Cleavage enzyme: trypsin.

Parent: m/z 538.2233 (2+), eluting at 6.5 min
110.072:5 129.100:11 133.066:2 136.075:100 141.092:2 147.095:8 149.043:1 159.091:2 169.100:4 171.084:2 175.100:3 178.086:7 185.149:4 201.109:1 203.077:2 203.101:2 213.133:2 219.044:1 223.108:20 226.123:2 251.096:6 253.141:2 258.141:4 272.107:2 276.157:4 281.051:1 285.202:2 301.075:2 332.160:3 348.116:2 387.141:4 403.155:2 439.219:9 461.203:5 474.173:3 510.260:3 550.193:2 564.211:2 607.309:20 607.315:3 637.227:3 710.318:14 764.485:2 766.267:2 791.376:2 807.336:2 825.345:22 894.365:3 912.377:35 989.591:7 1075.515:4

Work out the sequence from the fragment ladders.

Since the precursor at m/z 538.2233 has charge 2+, its neutral mass is 1074.432 Da.

The y series is read from the C-terminus and starts from water plus a proton (19.018):
y2 276.157: +257.139 = tentatively E + K, or R + T, order unknown
y3 439.219: +163.062 = Y
y4 510.260: +71.041 = A
y5 607.309: +97.049 = P
y6 710.318: +103.009 = C
y7 825.345: +115.027 = D
y8 912.377: +87.032 = S
Whole peptide (MH+) minus the last y ion: 163.06 = Y

What the steps support is YSDCPAY(257.139 Da); they leave the rest open.

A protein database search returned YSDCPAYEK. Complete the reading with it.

257.139 = EK (calculated 257.138)
Total: 1074.433 Da calculated, 1074.432 Da from the precursor.

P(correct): 0.99
Ion assignments: imm. Y at 136.075, int DC at 219.044, a(2) at 223.108, int CPA at 272.107, y(2) at 276.157, int PAY at 332.160, b(3)-H2O at 348.116, y(3) at 439.219, int PAYE at 461.203, y(4) at 510.260, y(5) at 607.309, b(6) at 637.227, y(6) at 710.318, y(7)-H2O at 807.336, y(7) at 825.345, y(8)-H2O at 894.365, y(8) at 912.377